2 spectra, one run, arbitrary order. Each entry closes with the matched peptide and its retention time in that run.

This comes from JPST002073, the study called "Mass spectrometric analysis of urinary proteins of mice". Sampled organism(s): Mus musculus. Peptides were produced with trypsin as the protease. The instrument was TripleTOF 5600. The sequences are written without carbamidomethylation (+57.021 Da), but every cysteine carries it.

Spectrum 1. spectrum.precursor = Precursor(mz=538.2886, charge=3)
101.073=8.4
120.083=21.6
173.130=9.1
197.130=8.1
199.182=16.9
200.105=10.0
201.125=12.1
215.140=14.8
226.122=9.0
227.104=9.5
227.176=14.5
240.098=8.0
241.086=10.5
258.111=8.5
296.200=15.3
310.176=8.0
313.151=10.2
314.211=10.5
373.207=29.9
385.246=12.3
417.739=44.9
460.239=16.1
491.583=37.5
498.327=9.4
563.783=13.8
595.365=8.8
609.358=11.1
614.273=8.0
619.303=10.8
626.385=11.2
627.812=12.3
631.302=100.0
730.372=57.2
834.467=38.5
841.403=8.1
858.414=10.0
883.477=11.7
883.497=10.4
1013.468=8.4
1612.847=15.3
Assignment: ILSLAQEQVGNSPEK
Reliability: confident
Explained peaks: y6 631.302; y7 730.372; y3 373.207; a2 199.182; y4 460.239; p 1612.847; b3-H2O 296.200; b2 227.176; internal LSLA 385.246; b6 626.385; b6-NH3 609.358; b3 314.211; b8 883.497; internal PE 227.104; b5 498.327; y8-NH3 841.403; y6-NH3 614.273
Retention time: 30.0 min

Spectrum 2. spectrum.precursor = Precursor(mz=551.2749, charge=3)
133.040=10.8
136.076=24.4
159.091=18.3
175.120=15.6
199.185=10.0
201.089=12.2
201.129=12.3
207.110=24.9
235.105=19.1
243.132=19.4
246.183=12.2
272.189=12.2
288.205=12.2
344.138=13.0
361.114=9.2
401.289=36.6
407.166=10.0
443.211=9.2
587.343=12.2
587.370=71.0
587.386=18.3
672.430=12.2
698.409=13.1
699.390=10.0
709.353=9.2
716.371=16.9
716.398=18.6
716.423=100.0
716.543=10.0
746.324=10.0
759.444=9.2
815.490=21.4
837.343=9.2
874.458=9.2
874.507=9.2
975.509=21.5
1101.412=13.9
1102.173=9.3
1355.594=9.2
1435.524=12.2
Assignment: AYLEAECVEWLLR
Reliability: confident
Explained peaks: y4 587.370; y3 401.289; a2 207.110; imm Y 136.076; y7 975.509; y6 815.490; b2 235.105; y5 716.398; imm W 159.091; y1 175.120; y5-H2O 698.409; internal EA 201.089; y2 288.205; y5-NH3 699.390; internal LEAE 443.211; y11++ 709.353; b7 837.343
Retention time: 45.0 min